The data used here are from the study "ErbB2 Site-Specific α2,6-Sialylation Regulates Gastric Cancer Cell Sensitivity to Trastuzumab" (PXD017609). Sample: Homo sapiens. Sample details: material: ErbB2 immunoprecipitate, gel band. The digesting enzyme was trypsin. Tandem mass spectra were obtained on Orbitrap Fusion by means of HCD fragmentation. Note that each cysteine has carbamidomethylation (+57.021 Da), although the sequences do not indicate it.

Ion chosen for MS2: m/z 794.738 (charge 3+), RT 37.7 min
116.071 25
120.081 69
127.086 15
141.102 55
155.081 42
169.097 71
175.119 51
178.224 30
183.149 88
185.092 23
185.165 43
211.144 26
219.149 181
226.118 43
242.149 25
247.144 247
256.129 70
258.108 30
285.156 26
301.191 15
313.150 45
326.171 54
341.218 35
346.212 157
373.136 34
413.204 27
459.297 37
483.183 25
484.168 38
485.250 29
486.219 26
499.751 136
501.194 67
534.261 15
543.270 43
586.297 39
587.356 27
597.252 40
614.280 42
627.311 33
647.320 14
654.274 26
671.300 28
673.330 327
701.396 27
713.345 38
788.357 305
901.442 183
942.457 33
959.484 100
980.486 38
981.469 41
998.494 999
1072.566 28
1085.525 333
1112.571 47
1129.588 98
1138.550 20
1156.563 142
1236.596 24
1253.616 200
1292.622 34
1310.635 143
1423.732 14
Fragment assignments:
175.119 → y1 +R
485.250 → y3 +FY
586.297 → y4 +T
673.330 → y5 +S
788.357 → y6 +D
901.442 → y7 +L
998.494 → y8 +P
499.751 → y8^2
1085.525 → y9 +S
543.270 → y9^2
1156.563 → y10 +A
1253.616 → y11 +P
627.311 → y11^2
1310.635 → y12 +G
1423.732 → y13 +L
247.144 → b2 +FV
346.212 → b3 +V
459.297 → b4 +I
587.356 → b5 +Q
701.396 → b6 +N
959.484 → b8 +E(me)D
1072.566 → b9 +L
1129.588 → b10 +G
980.486 → y8-18
981.469 → y8-17
534.261 → y9-18^2
1138.550 → y10-18
1236.596 → y11-17
1292.622 → y12-18
942.457 → b8-17
1112.571 → b10-17
219.149 → a2
127.086 → internal-GP-28
141.102 → internal-PA-28
155.081 → internal-GP
169.097 → internal-PA
183.149 → internal-PL-28
185.092 → internal-SP
211.144 → internal-PL
226.118 → internal-GPA
242.149 → internal-IQ
256.129 → internal-PAS
258.108 → internal-NE(me)
313.150 → internal-GPAS
326.171 → internal-PLD
341.218 → internal-VIQ
373.136 → internal-NE(me)D
413.204 → internal-SPLD
486.219 → internal-NE(me)DL
501.194 → internal-QNE(me)D
120.081 → Imm-F
Interpretation: FVVIQNE(me)DLGPASPLDSTFYR (favoured, 75%) or FVVIQNED(me)LGPASPLDSTFYR (outside chance, 15%)
Protein's organism: Homo sapiens | Neutral mass: 2381.192 Da